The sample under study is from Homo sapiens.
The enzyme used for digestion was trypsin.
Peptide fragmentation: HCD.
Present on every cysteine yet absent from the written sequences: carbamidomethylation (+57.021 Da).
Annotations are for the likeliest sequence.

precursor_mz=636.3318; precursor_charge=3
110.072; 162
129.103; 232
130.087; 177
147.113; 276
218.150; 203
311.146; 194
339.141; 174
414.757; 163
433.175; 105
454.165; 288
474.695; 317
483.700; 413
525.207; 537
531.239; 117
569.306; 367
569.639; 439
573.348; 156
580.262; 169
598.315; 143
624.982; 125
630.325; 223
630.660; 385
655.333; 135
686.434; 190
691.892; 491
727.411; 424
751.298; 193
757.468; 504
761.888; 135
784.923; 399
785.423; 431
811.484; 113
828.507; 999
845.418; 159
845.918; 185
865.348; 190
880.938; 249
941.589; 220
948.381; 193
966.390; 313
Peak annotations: 828.507 is y8+, 525.207 is b6+, 757.468 is y7+, 691.892 is y13++, 569.639 is y16+++ isotope, 785.423 is y15++ isotope, 727.411 is y14++, 483.700 is b10++, 784.923 is y15++, 630.660 is precursor-NH3+++, 569.306 is y16+++, 474.695 is b10-H2O++, 966.390 is b10+, 454.165 is b5+, 147.113 is y1+, 880.938 is b18++, 129.103 is y1-H2O+, 630.325 is precursor-H2O+++, 941.589 is y9+, 218.150 is y2+, 311.146 is a4+, 948.381 is b10-H2O+, 751.298 is b8+, 686.434 is y6+, 865.348 is b9+, 845.918 is b17++ isotope, 130.087 is y1-NH3+, 339.141 is b4+, 414.757 is y8++, 110.072 is imm H, 845.418 is b17++, 573.348 is y5+, 598.315 is y17+++, 531.239 is b11-H2O++, 811.484 is y8-NH3+, 433.175 is b9++
Peptide: GGSHDAPENTLAAIRQAAK
Certainty: 0.99
Not ruled out: n/a
Theoretical neutral mass: 1905.9657 Da
Mass error: +4.1 ppm
Intensity explained: 95%
Source protein: Glycerophosphodiester phosphodiesterase 1 (GDE1, Q9NZC3)
Location: 72-90
Taxon: Homo sapiens